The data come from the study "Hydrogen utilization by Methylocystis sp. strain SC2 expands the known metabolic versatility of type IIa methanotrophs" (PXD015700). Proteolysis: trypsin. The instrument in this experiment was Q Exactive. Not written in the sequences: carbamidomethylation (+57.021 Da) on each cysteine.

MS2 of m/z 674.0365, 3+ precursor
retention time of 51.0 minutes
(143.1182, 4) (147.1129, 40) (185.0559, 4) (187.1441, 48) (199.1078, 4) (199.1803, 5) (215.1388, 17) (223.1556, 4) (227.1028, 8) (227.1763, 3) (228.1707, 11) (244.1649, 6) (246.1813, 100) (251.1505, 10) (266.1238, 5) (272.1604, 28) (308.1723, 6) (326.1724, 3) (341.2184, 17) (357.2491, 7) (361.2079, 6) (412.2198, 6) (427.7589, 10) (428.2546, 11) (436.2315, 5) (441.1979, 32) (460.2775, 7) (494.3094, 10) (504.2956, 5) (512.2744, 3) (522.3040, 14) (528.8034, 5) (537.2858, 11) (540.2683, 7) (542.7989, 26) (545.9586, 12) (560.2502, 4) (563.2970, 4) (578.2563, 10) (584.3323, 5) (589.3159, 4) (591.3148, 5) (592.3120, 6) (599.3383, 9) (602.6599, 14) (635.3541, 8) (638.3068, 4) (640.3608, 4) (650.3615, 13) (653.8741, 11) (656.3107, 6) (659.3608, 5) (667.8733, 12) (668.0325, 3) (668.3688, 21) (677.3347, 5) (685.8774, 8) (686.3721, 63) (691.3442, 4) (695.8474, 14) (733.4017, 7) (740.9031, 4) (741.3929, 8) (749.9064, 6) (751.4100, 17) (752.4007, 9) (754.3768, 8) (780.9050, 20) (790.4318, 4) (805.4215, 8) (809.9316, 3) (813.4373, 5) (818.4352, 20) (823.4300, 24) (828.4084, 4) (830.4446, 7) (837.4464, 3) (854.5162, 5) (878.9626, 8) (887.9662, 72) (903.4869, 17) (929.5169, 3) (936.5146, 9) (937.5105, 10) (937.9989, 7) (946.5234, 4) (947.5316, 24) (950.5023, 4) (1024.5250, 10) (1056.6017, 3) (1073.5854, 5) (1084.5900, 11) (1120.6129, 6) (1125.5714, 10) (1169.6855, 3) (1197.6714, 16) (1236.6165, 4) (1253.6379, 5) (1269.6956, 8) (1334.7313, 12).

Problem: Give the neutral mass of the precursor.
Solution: 2019.088 Da, from (m/z − 1.00728) × 3.

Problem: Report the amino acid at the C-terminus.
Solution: K, lysine.

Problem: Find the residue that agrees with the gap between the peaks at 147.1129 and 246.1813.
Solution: Gap of 99.0684 observed, consistent with residue mass 99.0684 for valine (V).

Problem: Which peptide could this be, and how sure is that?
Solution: TLGLHQTPVHLHPEVDVK (almost certain)

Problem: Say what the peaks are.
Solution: 147.1129: y1, 187.1441: a2, 199.1078: internal-TP, 215.1388: b2, 223.1556: internal-LH-CO, 227.1028: internal-PE, 228.1707: y2-H2O, 244.1649: a3, 246.1813: y2, 251.1505: internal-LH, 266.1238: internal-HQ, 272.1604: b3, 308.1723: internal-GLH, 326.1724: internal-PEV, 361.2079: y3, 412.2198: y7^2+, 436.2315: internal-GLHQ, 441.1979: internal-PEVD, 460.2775: y4, 494.3094: a5, 504.2956: b5-H2O, 522.3040: b5, 537.2858: y9^2+, 540.2683: internal-PEVDV, 542.7989: b10^2+, 584.3323: internal-PVHLH, 589.3159: y5, 599.3383: b11^2+, 602.6599: y16^3+, 635.3541: y11^2+, 650.3615: b6, 659.3608: b12-NH3^2+, 667.8733: b12^2+, 668.0325: precursor-H2O^3+, 668.3688: precursor-NH3^3+, 685.8774: y12^2+, 686.3721: y6, 733.4017: b7-H2O, 740.9031: y13-H2O^2+, 741.3929: y13-NH3^2+, 749.9064: y13^2+, 751.4100: b7, 805.4215: y7-H2O, 818.4352: y14^2+, 823.4300: y7, 830.4446: b15^2+, 878.9626: b16-H2O^2+, 887.9662: b16^2+, 903.4869: y16^2+, 929.5169: b9-H2O, 936.5146: y8, 937.5105: y8 isotope, 947.5316: b9, 1056.6017: a10, 1084.5900: b10, 1169.6855: a11, 1197.6714: b11, 1269.6956: y11, 1334.7313: b12